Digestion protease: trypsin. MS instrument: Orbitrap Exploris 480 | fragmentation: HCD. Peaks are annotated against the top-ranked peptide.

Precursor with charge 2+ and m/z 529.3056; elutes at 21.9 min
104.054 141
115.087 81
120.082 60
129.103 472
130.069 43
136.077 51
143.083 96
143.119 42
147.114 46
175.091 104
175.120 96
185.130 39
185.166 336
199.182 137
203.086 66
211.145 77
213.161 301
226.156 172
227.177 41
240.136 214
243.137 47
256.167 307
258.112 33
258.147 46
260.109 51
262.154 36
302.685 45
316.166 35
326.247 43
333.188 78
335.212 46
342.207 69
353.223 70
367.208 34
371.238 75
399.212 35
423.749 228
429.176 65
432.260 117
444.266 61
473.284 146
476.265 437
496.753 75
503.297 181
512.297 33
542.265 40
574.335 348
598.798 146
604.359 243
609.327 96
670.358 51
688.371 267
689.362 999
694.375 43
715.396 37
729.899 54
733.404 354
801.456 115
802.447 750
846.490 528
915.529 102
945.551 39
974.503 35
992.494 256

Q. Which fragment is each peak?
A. 175.120 y(1) +R, 262.154 y(2) +S, 333.188 y(3) +A, 432.260 y(4) +V, 503.297 y(5) +A, 574.335 y(6) +A, 689.362 y(7) +D, 802.447 y(8) +I, 915.529 y(9) +I, 143.083 b(2) +AA, 256.167 b(3) +I, 316.166 y(3)-NH3, 115.087 a(2), 240.136 int VAS-H2O, 258.112 int DAA, 258.147 int VAS, 342.207 int IID

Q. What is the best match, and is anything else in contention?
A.
#1 AAIIDAAVASR: 99%
Likely interfering peptide: LVIEKPFGR, 2+, precursor 529.82. Ions: 213.161 b(2), 326.247 b(3), 476.265 y(4), 604.359 y(5), 733.404 y(6), 846.490 y(7)